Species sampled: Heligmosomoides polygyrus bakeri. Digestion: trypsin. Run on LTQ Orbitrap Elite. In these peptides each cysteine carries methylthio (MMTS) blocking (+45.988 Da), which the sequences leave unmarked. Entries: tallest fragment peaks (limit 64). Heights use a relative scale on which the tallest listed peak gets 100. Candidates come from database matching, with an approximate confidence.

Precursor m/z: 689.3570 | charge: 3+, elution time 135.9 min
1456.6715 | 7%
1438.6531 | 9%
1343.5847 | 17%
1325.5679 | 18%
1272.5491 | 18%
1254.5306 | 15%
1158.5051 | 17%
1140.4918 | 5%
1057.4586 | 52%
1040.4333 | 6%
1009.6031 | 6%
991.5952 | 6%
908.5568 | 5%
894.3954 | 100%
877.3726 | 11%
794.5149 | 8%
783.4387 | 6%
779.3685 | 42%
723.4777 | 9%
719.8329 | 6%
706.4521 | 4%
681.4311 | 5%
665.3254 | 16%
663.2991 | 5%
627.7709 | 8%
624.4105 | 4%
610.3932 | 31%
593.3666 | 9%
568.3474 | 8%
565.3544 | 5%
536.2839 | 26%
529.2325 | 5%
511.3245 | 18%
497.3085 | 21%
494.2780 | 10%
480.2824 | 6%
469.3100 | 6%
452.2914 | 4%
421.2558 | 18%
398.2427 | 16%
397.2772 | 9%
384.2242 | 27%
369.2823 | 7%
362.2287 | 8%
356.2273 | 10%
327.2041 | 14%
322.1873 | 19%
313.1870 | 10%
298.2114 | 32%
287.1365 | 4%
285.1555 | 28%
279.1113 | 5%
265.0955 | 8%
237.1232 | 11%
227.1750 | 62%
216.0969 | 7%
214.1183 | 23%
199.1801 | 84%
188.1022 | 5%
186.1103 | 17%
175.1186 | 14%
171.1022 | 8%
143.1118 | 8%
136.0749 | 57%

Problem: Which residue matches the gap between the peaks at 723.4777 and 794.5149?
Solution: Delta = 71.0372; match: alanine (A) (residue mass 71.0371).

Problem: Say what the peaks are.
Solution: 175.1186 [y1]; 322.1873 [y2]; 421.2558 [y3]; 536.2839 [y4]; 665.3254 [y5]; 779.3685 [y6]; 894.3954 [y7]; 1057.4586 [y8]; 529.2325 [y8^2]; 1158.5051 [y9]; 1272.5491 [y10]; 1343.5847 [y11]; 1456.6715 [y12]; 227.1750 [b2]; 298.2114 [b3]; 397.2772 [b4]; 511.3245 [b5]; 610.3932 [b6]; 723.4777 [b7]; 794.5149 [b8]; 908.5568 [b9]; 1009.6031 [b10]; 877.3726 [y7-NH3]; 1040.4333 [y8-NH3]; 1140.4918 [y9-H2O]; 1254.5306 [y10-H2O]; 627.7709 [y10-H2O^2]; 1325.5679 [y11-H2O]; 1438.6531 [y12-H2O]; 719.8329 [y12-H2O^2]; 593.3666 [b6-NH3]; 706.4521 [b7-NH3]; 991.5952 [b10-H2O]; 199.1801 [a2]; 188.1022 [internal NT-CO]; 214.1183 [internal VN]; 216.0969 [internal NT]; 285.1555 [internal AVN]; 287.1365 [internal ANT]; 313.1870 [internal VNV]; 327.2041 [internal NVL]; 384.2242 [internal AVNV]; 398.2427 [internal LAVN]; 136.0749 [imm. Y]

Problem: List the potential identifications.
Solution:
1. LLAVNVLANTYDNEDVFR - 0.99